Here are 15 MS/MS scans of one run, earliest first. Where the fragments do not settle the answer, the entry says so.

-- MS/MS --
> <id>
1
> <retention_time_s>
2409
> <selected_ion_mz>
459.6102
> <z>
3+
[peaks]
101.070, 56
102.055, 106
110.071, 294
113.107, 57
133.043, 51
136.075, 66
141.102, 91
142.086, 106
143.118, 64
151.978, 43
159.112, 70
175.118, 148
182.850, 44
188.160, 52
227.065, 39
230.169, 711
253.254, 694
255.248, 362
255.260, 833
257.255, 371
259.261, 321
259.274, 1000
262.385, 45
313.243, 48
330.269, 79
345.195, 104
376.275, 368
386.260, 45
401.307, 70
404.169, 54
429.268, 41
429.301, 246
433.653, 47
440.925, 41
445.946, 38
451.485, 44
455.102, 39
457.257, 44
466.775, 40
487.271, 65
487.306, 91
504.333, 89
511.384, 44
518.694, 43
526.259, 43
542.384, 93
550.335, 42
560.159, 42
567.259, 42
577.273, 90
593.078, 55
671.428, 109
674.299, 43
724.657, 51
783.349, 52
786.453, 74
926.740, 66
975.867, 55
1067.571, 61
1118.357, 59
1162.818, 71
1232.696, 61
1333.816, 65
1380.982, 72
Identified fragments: 376.275: y1 +K(+229.16), 504.333: y2 +Q, 429.301: b2 +K(+229.16)A, 542.384: b3 +L, 671.428: b4 +E, 786.453: b5 +D, 487.306: y2-NH3, 330.269: a1, 401.307: a2, 101.070: imm. Q, 102.055: imm. E, 230.169: intact tag
Proposed peptide: K(+229.16)ALEDSQK(+229.16) - 85%; alternatively something unlisted - 15%
Precursor error: +0.8 ppm | Share of listed intensity explained: 24% | Species: Mytilus galloprovincialis | Observed mass: 1375.809 Da

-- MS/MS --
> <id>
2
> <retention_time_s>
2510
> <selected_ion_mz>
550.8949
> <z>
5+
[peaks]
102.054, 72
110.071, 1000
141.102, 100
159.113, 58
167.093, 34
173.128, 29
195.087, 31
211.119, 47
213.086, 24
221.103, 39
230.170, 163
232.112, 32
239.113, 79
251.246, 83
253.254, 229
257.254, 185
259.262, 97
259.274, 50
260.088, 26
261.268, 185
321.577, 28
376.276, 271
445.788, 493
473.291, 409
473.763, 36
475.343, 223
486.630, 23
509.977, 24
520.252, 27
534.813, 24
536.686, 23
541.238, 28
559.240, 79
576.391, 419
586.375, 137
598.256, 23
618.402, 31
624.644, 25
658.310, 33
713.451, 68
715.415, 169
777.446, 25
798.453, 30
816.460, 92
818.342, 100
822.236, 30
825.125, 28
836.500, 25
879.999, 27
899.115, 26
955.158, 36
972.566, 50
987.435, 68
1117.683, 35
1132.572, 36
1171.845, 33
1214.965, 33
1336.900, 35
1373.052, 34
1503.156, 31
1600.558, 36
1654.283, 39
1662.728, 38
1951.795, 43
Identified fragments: 376.276: y1 +K(+229.16), 475.343: y2 +V, 576.391: y3 +T, 713.451: y4 +H, 972.566: y7 +GTT, 473.291: b2 +K(+229.16)D, 586.375: b3 +I, 715.415: b4 +E, 816.460: b5 +T, 798.453: b5-H2O, 167.093: int HG-CO, 195.087: int HG, 211.119: int TH-CO, 221.103: int TH-H2O, 239.113: int TH, 102.054: imm. E, 110.071: imm. H, 230.170: intact tag
Proposed peptide: K(+229.16)DIETHGGTSHASVEGTTHTVK(+229.16) - 90%
Precursor error: -0.7 ppm | Share of listed intensity explained: 55% | Species: Mytilus galloprovincialis | Observed mass: 2749.438 Da

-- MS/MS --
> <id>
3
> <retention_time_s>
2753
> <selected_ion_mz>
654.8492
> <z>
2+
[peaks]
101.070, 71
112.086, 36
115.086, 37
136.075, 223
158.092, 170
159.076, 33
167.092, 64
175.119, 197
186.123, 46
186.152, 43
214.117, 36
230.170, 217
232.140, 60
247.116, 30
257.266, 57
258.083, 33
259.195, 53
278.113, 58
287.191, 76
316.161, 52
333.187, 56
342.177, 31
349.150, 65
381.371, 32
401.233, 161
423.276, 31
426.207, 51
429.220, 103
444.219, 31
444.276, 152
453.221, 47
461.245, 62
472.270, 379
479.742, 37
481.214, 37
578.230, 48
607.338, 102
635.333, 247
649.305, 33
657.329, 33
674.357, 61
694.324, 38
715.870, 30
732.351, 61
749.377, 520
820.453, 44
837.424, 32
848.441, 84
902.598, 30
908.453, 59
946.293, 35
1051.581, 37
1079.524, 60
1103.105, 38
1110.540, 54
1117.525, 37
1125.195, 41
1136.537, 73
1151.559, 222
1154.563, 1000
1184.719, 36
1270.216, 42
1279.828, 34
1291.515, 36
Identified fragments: 175.119: y1 +R, 232.140: y2 +G, 333.187: y3 +T, 461.245: y4 +Q, 674.357: y6 +NV, 837.424: y7 +Y, 908.453: y8 +A, 287.191: b1 +(+229.16)-G, 401.233: b2 +N, 472.270: b3 +A, 635.333: b4 +Y, 749.377: b5 +N, 848.441: b6 +V, 158.092: y1-NH3, 316.161: y3-NH3, 444.219: y4-NH3, 657.329: y6-NH3, 732.351: b5-NH3, 259.195: a1, 444.276: a3, 607.338: a4, 820.453: a6, 159.076: int TG, 186.123: int NV-CO, 214.117: int NV, 278.113: int YN, 342.177: int NVQ, 349.150: int NAY, 101.070: imm. Q, 112.086: imm. R-NH3, 136.075: imm. Y, 230.170: intact tag
Proposed peptide: (+229.16)-GNAYNVQTGR - 75%; alternatively something unlisted - 25%
Observed mass: 1307.684 Da

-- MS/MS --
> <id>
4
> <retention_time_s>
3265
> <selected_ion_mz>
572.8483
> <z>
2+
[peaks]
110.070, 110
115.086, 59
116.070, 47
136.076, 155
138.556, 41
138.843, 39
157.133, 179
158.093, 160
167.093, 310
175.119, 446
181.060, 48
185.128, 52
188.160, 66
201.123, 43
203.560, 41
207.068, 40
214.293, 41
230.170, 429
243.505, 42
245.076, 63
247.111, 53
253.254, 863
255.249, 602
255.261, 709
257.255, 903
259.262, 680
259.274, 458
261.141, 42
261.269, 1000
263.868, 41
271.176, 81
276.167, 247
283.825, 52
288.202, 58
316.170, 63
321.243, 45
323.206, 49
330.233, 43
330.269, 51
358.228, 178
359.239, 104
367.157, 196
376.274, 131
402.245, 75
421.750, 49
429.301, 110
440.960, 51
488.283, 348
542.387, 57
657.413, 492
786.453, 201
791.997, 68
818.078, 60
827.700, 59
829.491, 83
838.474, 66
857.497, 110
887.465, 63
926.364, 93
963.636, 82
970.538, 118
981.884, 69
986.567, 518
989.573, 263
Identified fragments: 175.119: y1 +R, 288.202: y2 +L, 359.239: y3 +A, 488.283: y4 +E, 429.301: b2 +K(+229.16)A, 542.387: b3 +I, 657.413: b4 +D, 786.453: b5 +E, 857.497: b6 +A, 158.093: y1-NH3, 271.176: y2-NH3, 330.269: a1, 230.170: intact tag
Proposed peptide: K(+229.16)AIDEALR - 60%; alternatively (+229.16)-KAIDEALR - 20%; alternatively something unlisted - 20%
The peaks do not settle the modification site.
Observed mass: 1143.682 Da

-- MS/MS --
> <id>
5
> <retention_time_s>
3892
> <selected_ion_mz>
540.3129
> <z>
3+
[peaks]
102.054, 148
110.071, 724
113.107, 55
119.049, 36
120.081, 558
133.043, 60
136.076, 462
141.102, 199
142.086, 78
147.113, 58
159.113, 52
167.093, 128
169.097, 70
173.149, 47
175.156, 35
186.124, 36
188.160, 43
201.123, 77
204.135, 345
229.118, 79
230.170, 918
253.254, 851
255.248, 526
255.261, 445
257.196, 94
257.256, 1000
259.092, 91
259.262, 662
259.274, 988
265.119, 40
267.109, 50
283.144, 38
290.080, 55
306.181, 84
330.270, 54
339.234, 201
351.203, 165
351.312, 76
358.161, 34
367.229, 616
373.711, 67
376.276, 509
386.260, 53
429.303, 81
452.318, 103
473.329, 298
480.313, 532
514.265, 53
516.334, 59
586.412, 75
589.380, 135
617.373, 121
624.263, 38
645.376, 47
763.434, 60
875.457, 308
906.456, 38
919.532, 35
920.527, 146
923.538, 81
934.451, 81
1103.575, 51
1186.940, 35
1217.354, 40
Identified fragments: 376.276: y1 +K(+229.16), 473.329: y2 +P, 586.412: y3 +L, 429.303: b2 +AK(+229.16), 516.334: b3 +S, 645.376: b4 +E, 934.451: b6 +C(+57.02)E, 906.456: a6, 102.054: imm. E, 133.043: imm. C(cam), 230.170: intact tag
Proposed peptide: AK(+229.16)SEC(+57.02)EVLPK(+229.16) - 90%
Precursor error: +0.2 ppm | Share of listed intensity explained: 17% | Species: Mytilus galloprovincialis | Observed mass: 1617.917 Da

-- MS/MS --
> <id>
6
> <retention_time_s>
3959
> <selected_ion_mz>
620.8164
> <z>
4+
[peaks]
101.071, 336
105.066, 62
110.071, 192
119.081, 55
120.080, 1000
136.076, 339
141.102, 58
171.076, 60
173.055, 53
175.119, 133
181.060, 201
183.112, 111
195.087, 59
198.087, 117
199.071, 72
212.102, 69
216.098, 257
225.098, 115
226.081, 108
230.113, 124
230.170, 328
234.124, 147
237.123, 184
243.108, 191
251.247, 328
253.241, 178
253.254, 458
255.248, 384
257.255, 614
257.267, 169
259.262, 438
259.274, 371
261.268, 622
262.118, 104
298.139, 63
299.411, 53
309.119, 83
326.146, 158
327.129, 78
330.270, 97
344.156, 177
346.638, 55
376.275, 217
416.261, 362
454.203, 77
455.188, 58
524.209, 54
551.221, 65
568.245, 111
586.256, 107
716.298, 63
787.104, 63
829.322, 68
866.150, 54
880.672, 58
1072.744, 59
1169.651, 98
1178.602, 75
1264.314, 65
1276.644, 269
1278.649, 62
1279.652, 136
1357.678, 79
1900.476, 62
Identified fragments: 175.119: y1 +R, 416.261: y3 +QL, 1169.651: y8, 243.108: b2 +QN, 344.156: b3 +T, 586.256: b5 +QN, 225.098: b2-H2O, 226.081: b2-NH3, 326.146: b3-H2O, 327.129: b3-NH3, 454.203: b4-H2O, 455.188: b4-NH3, 568.245: b5-H2O, 716.298: b6-NH3, 101.071: a1, 110.071: imm. H, 120.080: imm. F, 136.076: imm. Y, 230.170: intact tag
Proposed peptide: QNTQNFSQVTYSGHK(+229.16)DQLR - 90%
Precursor error: -1.7 ppm | Share of listed intensity explained: 36% | Species: Mytilus galloprovincialis | Observed mass: 2479.236 Da

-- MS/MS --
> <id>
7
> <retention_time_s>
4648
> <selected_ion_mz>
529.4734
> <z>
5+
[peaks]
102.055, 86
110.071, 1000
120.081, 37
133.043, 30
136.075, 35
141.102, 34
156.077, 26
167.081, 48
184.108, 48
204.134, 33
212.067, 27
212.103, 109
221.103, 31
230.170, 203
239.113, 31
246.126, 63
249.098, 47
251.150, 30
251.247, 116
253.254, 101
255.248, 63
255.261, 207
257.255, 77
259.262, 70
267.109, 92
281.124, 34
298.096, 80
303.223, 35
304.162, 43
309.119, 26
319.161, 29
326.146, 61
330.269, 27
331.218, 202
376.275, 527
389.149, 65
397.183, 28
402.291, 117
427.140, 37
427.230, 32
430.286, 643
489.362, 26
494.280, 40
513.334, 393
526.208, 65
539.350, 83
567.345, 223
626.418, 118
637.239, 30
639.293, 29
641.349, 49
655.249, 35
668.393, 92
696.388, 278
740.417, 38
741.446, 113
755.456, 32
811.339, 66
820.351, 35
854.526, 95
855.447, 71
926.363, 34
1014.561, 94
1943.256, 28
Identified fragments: 376.275: y1 +K(+229.16), 513.334: y2 +H, 626.418: y3 +I, 741.446: y4 +D, 854.526: y5 +L, 1014.561: y6 +C(+57.02), 331.218: b1 +(+229.16)-T, 430.286: b2 +V, 567.345: b3 +H, 696.388: b4 +E, 303.223: a1, 402.291: a2, 539.350: a3, 668.393: a4, 184.108: int PN-CO, 212.103: int PN, 239.113: int HE-CO, 249.098: int HE-H2O, 251.150: int IH, 267.109: int HE, 298.096: int HC(+57.02), 326.146: int PNN, 389.149: int C(+57.02)LD, 397.183: int PNNA, 427.140: int EHC(+57.02), 526.208: int VEHC(+57.02), 102.055: imm. E, 110.071: imm. H, 133.043: imm. C(cam), 230.170: intact tag
Proposed peptide: (+229.16)-TVHEPNNAN(+0.98)GVEHC(+57.02)LDIHK(+229.16) - 65%; alternatively (+229.16)-TVHEPNN(+0.98)ANGVEHC(+57.02)LDIHK(+229.16) - 10%; alternatively (+229.16)-TVHEPN(+0.98)NANGVEHC(+57.02)LDIHK(+229.16) - 10%
Species: Mytilus galloprovincialis | Observed mass: 2642.331 Da

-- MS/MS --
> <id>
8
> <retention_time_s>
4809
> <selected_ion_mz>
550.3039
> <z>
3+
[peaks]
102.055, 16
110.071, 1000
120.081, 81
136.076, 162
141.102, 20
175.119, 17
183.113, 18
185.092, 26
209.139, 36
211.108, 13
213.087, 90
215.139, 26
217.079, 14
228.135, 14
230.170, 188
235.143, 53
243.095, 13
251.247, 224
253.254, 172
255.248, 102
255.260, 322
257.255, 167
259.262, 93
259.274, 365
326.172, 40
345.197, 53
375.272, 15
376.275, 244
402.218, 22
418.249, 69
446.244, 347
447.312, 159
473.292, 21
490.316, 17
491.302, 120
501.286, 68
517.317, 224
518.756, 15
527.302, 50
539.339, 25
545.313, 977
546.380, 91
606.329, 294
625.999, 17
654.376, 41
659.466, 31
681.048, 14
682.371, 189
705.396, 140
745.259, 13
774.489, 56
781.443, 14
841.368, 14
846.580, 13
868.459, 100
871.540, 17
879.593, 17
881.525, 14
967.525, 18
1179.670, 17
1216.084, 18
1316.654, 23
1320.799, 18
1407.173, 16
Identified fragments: 376.275: y1 +K(+229.16), 491.302: y2 +D, 606.329: y3 +N(+0.98), 705.396: y4 +V, 868.459: y5 +Y, 967.525: y6 +V, 345.197: b1 +(+229.16)-D, 446.244: b2 +T, 545.313: b3 +V, 682.371: b4 +H, 781.443: b5 +V, 473.292: y2-H2O, 527.302: b3-H2O, 418.249: a2, 517.317: a3, 654.376: a4, 110.071: imm. H, 136.076: imm. Y, 230.170: intact tag
Proposed peptide: (+229.16)-DTVHVYVN(+0.98)DK(+229.16) - 99%
Precursor error: +1.5 ppm | Share of listed intensity explained: 62% | Species: Mytilus galloprovincialis | Observed mass: 1647.890 Da

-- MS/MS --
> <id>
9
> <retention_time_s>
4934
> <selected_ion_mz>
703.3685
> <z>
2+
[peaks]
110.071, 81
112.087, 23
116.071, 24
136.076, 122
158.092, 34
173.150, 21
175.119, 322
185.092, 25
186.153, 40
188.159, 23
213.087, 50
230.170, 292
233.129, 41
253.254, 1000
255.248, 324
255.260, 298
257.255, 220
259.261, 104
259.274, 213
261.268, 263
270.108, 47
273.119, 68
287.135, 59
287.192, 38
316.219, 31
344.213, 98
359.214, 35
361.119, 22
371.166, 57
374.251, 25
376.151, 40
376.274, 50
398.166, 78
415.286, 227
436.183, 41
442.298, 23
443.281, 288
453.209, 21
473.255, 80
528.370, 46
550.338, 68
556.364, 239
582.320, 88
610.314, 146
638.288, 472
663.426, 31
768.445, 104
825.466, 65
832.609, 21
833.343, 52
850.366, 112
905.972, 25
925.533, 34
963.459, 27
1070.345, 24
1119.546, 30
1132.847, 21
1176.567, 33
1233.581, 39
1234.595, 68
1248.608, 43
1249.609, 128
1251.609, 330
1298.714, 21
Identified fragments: 175.119: y1 +R, 638.288: y5, 850.366: y7 +PD, 963.459: y8 +L, 1119.546: y10 +GV, 287.192: b1 +(+229.16)-G, 344.213: b2 +G, 443.281: b3 +V, 556.364: b4 +L, 768.445: b6 +PD, 825.466: b7 +G, 158.092: y1-NH3, 833.343: y7-NH3, 316.219: a2, 415.286: a3, 528.370: a4, 270.108: int PDG, 112.087: imm. R-NH3, 136.076: imm. Y, 230.170: intact tag
Proposed peptide: (+229.16)-GGVLPDGEYNR - 99%
Precursor error: +1.7 ppm | Share of listed intensity explained: 38% | Species: Mytilus galloprovincialis | Observed mass: 1404.722 Da

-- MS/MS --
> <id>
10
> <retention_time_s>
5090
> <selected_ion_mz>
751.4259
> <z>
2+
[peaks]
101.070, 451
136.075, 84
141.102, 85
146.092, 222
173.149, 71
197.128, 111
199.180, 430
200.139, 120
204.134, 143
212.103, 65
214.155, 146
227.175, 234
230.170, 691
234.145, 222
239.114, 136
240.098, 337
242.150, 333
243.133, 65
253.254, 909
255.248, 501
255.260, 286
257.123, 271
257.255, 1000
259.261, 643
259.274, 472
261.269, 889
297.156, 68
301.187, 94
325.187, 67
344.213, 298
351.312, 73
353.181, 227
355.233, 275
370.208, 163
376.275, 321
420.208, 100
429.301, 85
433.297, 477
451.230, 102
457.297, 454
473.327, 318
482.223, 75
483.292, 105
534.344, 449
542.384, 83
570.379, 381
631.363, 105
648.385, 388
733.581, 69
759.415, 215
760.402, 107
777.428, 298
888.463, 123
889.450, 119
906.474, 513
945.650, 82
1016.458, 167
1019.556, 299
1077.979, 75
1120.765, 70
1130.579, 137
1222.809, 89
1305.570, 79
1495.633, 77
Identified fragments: 376.275: y1 +K(+229.16), 433.297: y2 +G, 534.344: y3 +T, 648.385: y4 +N, 777.428: y5 +E, 906.474: y6 +E, 1019.556: y7 +L, 227.175: b2 +IL, 355.233: b3 +Q, 483.292: b4 +Q, 631.363: y4-NH3, 759.415: y5-H2O, 760.402: y5-NH3, 888.463: y6-H2O, 889.450: y6-NH3, 1130.579: y8-NH3, 199.180: a2, 370.208: int LQQ, 101.070: imm. Q, 230.170: intact tag
Proposed peptide: ILQQLEENTGK(+229.16) - 99%
Precursor error: +1.5 ppm | Share of listed intensity explained: 37% | Species: Mytilus galloprovincialis | Observed mass: 1500.837 Da

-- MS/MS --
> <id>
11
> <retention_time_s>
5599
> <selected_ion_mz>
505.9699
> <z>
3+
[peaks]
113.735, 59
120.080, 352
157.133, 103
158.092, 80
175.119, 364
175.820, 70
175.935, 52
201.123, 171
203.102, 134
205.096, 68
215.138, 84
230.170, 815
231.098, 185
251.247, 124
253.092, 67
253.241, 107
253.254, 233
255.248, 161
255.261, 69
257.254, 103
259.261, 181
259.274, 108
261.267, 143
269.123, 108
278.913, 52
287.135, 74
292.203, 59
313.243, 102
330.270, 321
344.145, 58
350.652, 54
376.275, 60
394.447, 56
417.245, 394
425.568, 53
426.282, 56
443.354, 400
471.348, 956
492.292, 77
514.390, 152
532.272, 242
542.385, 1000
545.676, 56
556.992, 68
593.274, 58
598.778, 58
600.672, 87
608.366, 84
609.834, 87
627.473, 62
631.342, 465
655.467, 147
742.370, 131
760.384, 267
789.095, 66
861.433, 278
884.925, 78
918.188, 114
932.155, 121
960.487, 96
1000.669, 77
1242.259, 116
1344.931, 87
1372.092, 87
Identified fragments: 175.119: y1 +R, 417.245: y3 +LE, 532.272: y4 +D, 631.342: y5 +V, 760.384: y6 +E, 861.433: y7 +T, 471.348: b2 +K(+229.16)L, 542.385: b3 +A, 655.467: b4 +I, 158.092: y1-NH3, 287.135: y2-NH3, 742.370: y6-H2O, 330.270: a1, 443.354: a2, 514.390: a3, 627.473: a4, 203.102: int TE-CO, 215.138: int IT, 231.098: int TE, 344.145: int EVD, 230.170: intact tag
Proposed peptide: K(+229.16)LAITEVDLER - 98%
Precursor error: +0.5 ppm | Share of listed intensity explained: 61% | Observed mass: 1514.888 Da

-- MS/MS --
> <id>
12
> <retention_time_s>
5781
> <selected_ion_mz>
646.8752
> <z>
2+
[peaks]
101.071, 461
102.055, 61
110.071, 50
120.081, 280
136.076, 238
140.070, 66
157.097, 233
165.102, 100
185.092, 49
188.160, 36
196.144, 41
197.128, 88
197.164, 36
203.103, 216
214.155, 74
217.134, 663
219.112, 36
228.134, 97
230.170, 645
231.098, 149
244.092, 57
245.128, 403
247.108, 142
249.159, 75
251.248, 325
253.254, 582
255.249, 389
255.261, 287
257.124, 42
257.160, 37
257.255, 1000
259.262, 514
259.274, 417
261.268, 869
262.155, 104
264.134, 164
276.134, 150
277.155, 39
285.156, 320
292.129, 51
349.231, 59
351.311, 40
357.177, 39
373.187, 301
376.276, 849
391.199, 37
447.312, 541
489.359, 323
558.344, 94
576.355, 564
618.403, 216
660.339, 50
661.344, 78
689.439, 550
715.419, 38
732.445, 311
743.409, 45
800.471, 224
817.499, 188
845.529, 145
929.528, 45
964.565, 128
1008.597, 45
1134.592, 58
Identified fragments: 376.276: y1 +K(+229.16), 489.359: y2 +I, 618.403: y3 +E, 732.445: y4 +N, 845.529: y5 +L, 1008.597: y6 +Y, 157.097: b2 +GV, 285.156: b3 +Q, 715.419: y4-NH3, 257.160: a3, 101.071: imm. Q, 102.055: imm. E, 136.076: imm. Y, 230.170: intact tag
Proposed peptide: GVQYLNEIK(+229.16) - 99%
Precursor error: +1.5 ppm | Share of listed intensity explained: 27% | Species: Mytilus galloprovincialis | Observed mass: 1291.736 Da

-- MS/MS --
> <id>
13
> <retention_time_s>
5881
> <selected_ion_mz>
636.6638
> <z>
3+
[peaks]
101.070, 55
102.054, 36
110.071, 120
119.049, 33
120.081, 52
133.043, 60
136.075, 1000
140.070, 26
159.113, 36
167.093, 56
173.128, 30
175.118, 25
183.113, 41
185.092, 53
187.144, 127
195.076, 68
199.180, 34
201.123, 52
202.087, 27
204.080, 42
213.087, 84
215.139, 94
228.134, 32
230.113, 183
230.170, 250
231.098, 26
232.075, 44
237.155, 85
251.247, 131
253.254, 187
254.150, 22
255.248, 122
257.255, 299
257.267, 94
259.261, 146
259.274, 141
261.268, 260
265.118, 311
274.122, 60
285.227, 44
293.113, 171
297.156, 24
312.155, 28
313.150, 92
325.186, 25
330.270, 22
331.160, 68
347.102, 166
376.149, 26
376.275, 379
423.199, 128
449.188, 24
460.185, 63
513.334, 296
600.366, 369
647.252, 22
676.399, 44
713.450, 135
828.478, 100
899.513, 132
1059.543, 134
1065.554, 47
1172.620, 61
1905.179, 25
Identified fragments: 376.275: y1 +K(+229.16), 513.334: y2 +H, 600.366: y3 +S, 713.450: y4 +I, 828.478: y5 +D, 899.513: y6 +A, 1059.543: y7 +C(+57.02), 1172.620: y8 +L, 293.113: b2 +YE, 376.149: b3-H2O, 265.118: a2, 173.128: int IS-CO, 183.113: int IS-H2O, 187.144: int TL-CO, 201.123: int IS, 204.080: int C(+57.02)A-CO, 213.087: int ET-H2O, 215.139: int TL, 230.113: int TQ, 231.098: int ET, 232.075: int C(+57.02)A, 274.122: int LC(+57.02), 313.150: int TQT-H2O, 331.160: int TQT, 347.102: int C(+57.02)AD, 460.185: int LC(+57.02)AD, 101.070: imm. Q, 102.054: imm. E, 110.071: imm. H, 133.043: imm. C(cam), 136.075: imm. Y, 230.170: intact tag
Proposed peptide: YETQTLLC(+57.02)ADISHK(+229.16) - 99%
Precursor error: +1.8 ppm | Share of listed intensity explained: 67% | Observed mass: 1906.970 Da

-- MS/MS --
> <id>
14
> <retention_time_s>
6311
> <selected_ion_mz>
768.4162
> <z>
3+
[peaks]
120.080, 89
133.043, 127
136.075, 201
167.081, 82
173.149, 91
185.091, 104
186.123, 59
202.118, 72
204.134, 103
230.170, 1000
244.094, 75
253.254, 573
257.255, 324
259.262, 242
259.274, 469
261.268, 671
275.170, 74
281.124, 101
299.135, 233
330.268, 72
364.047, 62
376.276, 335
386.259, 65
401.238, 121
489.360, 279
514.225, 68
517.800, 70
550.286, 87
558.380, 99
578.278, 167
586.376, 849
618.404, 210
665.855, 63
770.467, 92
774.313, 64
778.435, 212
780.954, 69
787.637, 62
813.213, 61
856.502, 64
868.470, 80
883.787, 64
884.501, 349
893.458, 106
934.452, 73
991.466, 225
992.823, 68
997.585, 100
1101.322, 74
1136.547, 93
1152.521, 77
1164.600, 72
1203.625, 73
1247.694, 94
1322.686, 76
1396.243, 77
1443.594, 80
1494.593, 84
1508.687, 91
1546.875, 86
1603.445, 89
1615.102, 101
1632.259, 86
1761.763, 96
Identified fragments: 376.276: y1 +K(+229.16), 489.360: y2 +L, 618.404: y3 +E, 778.435: y4 +C(+57.02), 893.458: y5 +D, 1136.547: y7 +NE, 586.376: b3 +DLK(+229.16), 770.467: b5 +PS, 884.501: b6 +N, 997.585: b7 +I, 558.380: a3, 281.124: int PSN-H2O, 299.135: int PSN, 133.043: imm. C(cam), 230.170: intact tag
Proposed peptide: DLK(+229.16)PSNIAVNEDC(+57.02)ELK(+229.16) - 99%
Precursor error: +1.0 ppm | Share of listed intensity explained: 41% | Observed mass: 2302.227 Da

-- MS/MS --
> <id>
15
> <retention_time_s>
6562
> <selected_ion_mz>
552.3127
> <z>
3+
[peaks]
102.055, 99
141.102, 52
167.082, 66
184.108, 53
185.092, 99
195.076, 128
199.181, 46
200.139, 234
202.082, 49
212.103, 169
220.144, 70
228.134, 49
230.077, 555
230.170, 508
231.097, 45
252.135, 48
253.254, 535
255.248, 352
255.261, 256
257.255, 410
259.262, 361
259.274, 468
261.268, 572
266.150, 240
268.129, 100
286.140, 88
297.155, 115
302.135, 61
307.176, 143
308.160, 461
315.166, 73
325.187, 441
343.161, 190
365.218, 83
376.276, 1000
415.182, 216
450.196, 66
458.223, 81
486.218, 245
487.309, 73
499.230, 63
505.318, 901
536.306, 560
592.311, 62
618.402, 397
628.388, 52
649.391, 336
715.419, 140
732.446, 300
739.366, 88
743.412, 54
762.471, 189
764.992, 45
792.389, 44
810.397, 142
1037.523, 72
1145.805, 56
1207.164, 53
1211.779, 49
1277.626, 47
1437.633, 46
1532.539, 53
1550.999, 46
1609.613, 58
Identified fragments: 376.276: y1 +K(+229.16), 505.318: y2 +E, 618.402: y3 +L, 732.446: y4 +N, 212.103: b2 +NP, 325.187: b3 +L, 739.366: b7, 810.397: b8 +A, 1037.523: b10 +IN, 487.309: y2-H2O, 715.419: y4-NH3, 195.076: b2-NH3, 307.176: b3-H2O, 308.160: b3-NH3, 592.311: b6-H2O, 792.389: b8-H2O, 184.108: a2, 268.129: int PST-H2O, 286.140: int PST, 302.135: int TEA, 415.182: int PSTE, 486.218: int PSTEA, 102.055: imm. E, 230.170: intact tag
Proposed peptide: NPLPSTEAINLEK(+229.16) - 99%
Precursor error: +1.3 ppm | Share of listed intensity explained: 46% | Observed mass: 1653.916 Da

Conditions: Taxonomy: Mytilus galloprovincialis. Mediterranean mussels were challenged with waterborne Vibrio splendidus for 24 hours and hemolymph proteomes were compared with unchallenged controls. Hemocytes and serum were analysed separately, each as a TMT 10-plex of 5 control and 5 infected pools, fractionated into 8 high-pH fractions. Conditions of this sample: run type: fraction series; material: hemocytes; tmt mix: 5 control and 5 Vibrio splendidus infected pools; fraction: high pH fraction 3. The proteins had been digested by trypsin. The mass spectrometer used for acquisition was LTQ Orbitrap Elite.